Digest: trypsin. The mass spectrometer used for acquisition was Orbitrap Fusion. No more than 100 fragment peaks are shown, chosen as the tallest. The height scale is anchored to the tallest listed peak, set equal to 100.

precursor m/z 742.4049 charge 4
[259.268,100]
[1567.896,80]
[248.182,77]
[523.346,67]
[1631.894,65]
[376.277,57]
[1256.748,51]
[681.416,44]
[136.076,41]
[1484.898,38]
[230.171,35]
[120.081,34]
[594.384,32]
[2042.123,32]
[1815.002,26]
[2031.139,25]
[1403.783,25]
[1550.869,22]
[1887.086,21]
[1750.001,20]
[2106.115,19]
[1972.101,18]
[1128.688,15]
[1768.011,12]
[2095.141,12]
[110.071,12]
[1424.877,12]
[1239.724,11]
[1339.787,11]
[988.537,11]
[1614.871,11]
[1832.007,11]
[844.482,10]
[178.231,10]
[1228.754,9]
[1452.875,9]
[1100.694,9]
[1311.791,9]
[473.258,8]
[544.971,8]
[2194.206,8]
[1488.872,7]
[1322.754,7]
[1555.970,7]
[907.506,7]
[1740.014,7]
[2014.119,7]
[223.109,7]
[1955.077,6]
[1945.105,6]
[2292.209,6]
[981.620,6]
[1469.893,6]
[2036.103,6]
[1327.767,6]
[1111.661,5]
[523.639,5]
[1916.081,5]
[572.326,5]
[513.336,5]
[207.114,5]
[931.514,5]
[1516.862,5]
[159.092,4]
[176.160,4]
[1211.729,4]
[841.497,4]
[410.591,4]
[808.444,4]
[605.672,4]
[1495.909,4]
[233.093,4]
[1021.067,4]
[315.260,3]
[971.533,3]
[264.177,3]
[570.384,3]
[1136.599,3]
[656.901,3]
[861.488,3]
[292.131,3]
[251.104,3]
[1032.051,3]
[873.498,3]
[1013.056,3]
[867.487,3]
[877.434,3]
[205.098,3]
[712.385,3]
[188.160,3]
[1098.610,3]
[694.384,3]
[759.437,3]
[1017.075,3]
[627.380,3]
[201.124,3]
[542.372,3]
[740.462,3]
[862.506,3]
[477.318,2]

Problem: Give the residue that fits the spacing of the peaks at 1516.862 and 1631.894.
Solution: Difference 115.032, in line with aspartate (D) (residue mass 115.027).

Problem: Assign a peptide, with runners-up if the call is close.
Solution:
1) [TMT6plex]-RRPTGALFQM[Oxidation]IDLSFGSYSAFK[TMT6plex], probability 99%

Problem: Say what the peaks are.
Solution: 376.277 is y1, 523.346 is y2, 594.384 is y3, 681.416 is y4, 844.482 is y5, 931.514 is y6, 988.537 is y7, 542.372 is b2, 981.620 is b7, 1128.688 is b8, 1256.748 is b9, 1403.783 is b10, 1516.862 is b11, 1631.894 is b12, 1832.007 is b14, 2036.103 is b16, 1111.661 is b8-NH3, 1239.724 is b9-NH3, 1339.787 is b10-CH4SO, 1452.875 is b11-CH4SO, 1567.896 is b12-CH4SO, 1614.871 is b12-NH3, 1768.011 is b14-CH4SO, 1815.002 is b14-NH3, 907.506 is b14-H2O++, 1972.101 is b16-CH4SO, 2106.115 is b17-NH3, 1100.694 is a8, 1228.754 is a9, 1488.872 is a11, 201.124 is int. LS, 205.098 is int. FG, 223.109 is int. SY-CO, 233.093 is int. SY-H2O, 251.104 is int. SY, 292.131 is int. SFG, 120.081 is immonium F, 136.076 is immonium Y, 230.171 is intact tag

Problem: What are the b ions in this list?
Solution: b2, b7, b8, b9, b10, b11, b12, b14 and b16.